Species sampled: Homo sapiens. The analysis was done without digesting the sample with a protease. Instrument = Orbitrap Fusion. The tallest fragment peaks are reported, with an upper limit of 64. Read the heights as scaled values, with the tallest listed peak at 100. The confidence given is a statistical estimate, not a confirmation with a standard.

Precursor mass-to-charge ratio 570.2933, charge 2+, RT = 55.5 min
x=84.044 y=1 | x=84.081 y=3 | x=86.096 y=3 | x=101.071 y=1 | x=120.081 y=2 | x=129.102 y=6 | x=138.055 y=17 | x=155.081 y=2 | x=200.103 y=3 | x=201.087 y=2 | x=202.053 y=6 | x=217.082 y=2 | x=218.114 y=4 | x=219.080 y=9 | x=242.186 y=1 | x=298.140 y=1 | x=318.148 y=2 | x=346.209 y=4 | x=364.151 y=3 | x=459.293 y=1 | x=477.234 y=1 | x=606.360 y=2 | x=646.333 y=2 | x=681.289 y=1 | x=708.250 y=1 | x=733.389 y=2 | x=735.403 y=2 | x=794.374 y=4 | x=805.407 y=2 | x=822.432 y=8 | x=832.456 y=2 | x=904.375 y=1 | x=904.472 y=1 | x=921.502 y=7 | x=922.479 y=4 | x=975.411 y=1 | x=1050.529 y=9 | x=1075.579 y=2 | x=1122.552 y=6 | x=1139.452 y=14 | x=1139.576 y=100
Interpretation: AM(ox)VSEFLKQA
Assignment confidence: 0.99
Chemical formula: C50H82N12O16S | Share of listed intensity explained: 73% | Cleavages seen: 8 of 9 | Protein match: Annexin A1 (ANXA1, P04083) | Location: 2-11 | Organism: Homo sapiens
Peak assignments:
84.044 → E-H2O immonium
84.081 → K-NH3 immonium
86.096 → L/I immonium
101.071 → Q immonium
120.081 → F immonium
155.081 → b2-CH4SO
200.103 → y2-H2O
201.087 → y2-NH3
218.114 → y2
219.080 → b2
318.148 → b3
346.209 → y3
364.151 → internal SEF
459.293 → y4
477.234 → internal SEFL
606.360 → y5
681.289 → b6
735.403 → y6
794.374 → b7
805.407 → y7-NH3
822.432 → y7
921.502 → y8
922.479 → b8
1050.529 → b9
1139.576 → parent